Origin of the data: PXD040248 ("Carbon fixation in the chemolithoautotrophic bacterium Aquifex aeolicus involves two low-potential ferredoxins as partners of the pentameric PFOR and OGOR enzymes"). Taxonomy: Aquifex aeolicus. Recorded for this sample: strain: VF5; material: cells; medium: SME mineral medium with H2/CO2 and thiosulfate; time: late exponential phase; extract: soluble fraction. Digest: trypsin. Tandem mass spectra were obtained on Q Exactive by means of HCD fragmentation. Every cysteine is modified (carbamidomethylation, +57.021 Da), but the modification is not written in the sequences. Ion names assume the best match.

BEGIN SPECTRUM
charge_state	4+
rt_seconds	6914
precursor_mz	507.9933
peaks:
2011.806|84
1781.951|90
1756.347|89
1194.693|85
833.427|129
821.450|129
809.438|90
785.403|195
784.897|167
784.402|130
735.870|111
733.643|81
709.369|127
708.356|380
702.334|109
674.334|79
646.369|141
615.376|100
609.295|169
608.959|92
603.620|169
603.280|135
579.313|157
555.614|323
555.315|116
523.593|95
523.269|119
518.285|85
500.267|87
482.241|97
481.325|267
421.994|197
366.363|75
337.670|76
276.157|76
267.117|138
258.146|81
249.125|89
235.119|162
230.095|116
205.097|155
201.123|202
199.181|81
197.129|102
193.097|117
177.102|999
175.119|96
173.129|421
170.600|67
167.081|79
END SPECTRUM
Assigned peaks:
mz,ion
276.16,y2
518.29,y4
646.37,y5
809.44,y6
735.87,y11^2
784.40,y12^2
523.27,y12^3
555.61,y13^3
608.96,y14^3
205.10,b2
258.15,y2-H2O
500.27,y4-H2O
177.10,a2
609.30,y14^3 M+1
Top candidate: GFCPPHFEFTYKELEK
Est. probability: 0.99
Modifications: only the fixed ones; Chemical formula: C96H133N21O26S; Calculated monoisotopic mass: 2027.9451 Da; Intensity explained: 35%; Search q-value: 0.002; Protein match: Quinolinate synthase (nadA, O67730); Taxon: Aquifex aeolicus; Stretches of unproven order: G1-F2, H6-T10, E13-L14, E15-K16